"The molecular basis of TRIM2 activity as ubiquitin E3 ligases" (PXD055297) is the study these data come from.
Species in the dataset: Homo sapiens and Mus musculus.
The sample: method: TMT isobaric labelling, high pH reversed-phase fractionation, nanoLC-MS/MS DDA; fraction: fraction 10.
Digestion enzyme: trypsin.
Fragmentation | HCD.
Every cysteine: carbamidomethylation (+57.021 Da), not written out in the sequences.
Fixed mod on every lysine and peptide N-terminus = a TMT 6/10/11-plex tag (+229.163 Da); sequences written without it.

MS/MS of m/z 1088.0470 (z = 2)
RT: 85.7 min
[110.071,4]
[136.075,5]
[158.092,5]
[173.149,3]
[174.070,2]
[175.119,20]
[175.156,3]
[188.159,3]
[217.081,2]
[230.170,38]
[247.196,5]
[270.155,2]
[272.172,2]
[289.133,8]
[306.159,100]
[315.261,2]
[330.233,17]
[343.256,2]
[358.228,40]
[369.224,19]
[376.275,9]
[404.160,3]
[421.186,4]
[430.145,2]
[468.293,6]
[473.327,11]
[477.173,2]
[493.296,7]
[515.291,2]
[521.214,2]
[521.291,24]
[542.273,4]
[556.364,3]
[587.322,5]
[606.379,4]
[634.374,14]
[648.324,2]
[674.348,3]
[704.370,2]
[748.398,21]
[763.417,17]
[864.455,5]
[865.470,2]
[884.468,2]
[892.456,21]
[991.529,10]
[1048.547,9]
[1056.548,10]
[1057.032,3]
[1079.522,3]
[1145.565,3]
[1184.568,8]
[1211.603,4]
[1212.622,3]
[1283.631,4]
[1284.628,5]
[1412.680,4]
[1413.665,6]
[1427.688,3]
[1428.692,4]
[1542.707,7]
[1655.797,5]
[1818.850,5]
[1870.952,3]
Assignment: QYLEEVGYTDTILDMR
Confidence: 99%
Mods: only the fixed ones
Formula: C93[13C]4H152N21[15N]O32S
Calculated monoisotopic mass: 2174.0768 Da
Explained intensity: 72%
Cleavages seen: 12 of 15
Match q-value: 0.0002
Stretches of unproven order: T9-D10, T11-L13
Identified fragments:
- y2, 306.159
- b1, 358.228
- tag ion, 230.170
- b2, 521.291
- b5, 892.456
- y6, 748.398
- y1, 175.119
- a1, 330.233
- b4, 763.417
- b3, 634.374
- b6, 991.529
- b7, 1048.547
- y2-NH3, 289.133
- y10, 1184.568
- a2, 493.296
- Y immonium, 136.075
- y11 isotope, 1284.628
- y1-NH3, 158.092
- b10 isotope, 1428.692
- y3, 421.186
- b8, 1211.603
- a3, 606.379
- y11, 1283.631
- y12, 1412.680
- b10, 1427.688
- y3-NH3, 404.160
- parent-NH3 2+, 1079.522
- int(TD), 217.081